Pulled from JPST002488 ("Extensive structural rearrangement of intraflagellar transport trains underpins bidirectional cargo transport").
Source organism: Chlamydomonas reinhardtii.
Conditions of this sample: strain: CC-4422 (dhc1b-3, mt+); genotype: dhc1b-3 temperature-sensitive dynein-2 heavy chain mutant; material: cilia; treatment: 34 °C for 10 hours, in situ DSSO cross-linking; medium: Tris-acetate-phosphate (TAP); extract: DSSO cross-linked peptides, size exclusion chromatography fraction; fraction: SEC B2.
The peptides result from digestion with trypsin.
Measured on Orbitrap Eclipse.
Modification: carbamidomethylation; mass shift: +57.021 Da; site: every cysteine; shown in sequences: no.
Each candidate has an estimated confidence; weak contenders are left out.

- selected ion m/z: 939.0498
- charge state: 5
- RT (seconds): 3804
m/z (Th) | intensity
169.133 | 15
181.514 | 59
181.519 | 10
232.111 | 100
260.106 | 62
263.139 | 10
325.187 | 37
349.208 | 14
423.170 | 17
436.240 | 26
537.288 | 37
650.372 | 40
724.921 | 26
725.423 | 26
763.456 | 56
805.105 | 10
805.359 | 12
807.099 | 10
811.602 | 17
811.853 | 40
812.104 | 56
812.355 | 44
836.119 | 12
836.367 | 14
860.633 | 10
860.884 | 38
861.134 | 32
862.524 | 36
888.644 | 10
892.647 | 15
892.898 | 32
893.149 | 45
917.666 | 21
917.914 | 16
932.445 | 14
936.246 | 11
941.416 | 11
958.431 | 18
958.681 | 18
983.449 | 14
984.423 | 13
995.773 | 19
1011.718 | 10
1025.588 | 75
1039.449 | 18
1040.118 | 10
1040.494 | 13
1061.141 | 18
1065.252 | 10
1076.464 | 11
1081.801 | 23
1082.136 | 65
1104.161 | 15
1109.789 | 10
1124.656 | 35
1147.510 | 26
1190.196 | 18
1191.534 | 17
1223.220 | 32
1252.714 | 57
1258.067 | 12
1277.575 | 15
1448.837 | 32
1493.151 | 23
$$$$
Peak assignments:
349.208 y3
436.240 y4
537.288 y5
650.372 y6
763.456 y7
862.524 y8
1025.588 y9
1124.656 y10
1252.714 y11
1448.837 y13
724.921 y13++
260.106 b2
423.170 b3
1081.801 b26+++
232.111 a2
325.187 internal-QPV
725.423 y13++ iso1
1082.136 b26+++ iso1
Candidate: CVYCFTAVNEHFTFARPDYM[Oxidation]HASFFQPVQVYVLLTSTTK (90%)
Mods: oxidation on M20
Precursor mass error: +0.1 ppm
Share of listed intensity explained: 46%
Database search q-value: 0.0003
From protein: Ion transport domain-containing protein (CHLRE_09g390578v5, A0A2K3DE40)
Organism: Chlamydomonas reinhardtii